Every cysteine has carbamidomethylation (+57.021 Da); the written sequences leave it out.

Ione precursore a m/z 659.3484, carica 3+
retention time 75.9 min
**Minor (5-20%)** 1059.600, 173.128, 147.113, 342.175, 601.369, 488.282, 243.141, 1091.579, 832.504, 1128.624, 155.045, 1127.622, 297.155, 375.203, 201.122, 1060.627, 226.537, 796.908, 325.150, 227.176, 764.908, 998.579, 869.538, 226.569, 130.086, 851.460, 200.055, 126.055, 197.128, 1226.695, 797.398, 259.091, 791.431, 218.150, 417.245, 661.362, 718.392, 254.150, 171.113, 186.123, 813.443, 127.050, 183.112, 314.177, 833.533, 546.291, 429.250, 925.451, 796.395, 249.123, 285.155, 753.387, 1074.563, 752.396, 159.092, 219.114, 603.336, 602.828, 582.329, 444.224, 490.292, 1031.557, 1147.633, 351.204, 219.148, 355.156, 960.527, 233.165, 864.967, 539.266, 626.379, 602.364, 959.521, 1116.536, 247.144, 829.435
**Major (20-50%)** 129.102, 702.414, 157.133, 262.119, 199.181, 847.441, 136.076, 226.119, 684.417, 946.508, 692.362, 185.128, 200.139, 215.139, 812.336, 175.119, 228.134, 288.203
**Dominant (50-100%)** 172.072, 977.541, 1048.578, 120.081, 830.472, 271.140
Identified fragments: y1 +R at 175.119, y5 at 684.417, y7 +GK at 869.538, y8 +E at 998.579, y9 +E at 1127.622, y10 +V at 1226.695, y13(2+) +SMM[Oxidation] at 796.395, b2 +AL at 185.128, b3-H2O at 254.150, a2 at 157.133, W immonium at 159.092, y9 13C at 1128.624
Candidates, best first:
  ALSISMM[Oxidation]VEEGKPIIWR | 0.45
  ALSISM[Oxidation]MVEEGKPIIWR | 0.40
These differ only in where the modification sits.
Protein match: Iron-sulfur cluster carrier protein (Ferpe_0461, H9UAQ7); Organism: Fervidobacterium pennivorans
Probable second peptide in the scan: GNVAFQTLAELR/2 at m/z 659.86, with b2 at 172.072, b3 at 271.140, y2 at 288.203, b4 at 342.175, y3 at 417.245, y4 at 488.282, y5 at 601.369, y6 at 702.414, y7 at 830.472, y8 at 977.541, y9 at 1048.578

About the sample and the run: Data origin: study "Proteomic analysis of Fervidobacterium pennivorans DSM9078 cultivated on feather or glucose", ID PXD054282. Origin (species): Fervidobacterium pennivorans DSM 9078. The sample: strain: DSM 9078; genome: CP003260. Proteins were digested with trypsin. The instrument in this experiment was Orbitrap Exploris 480.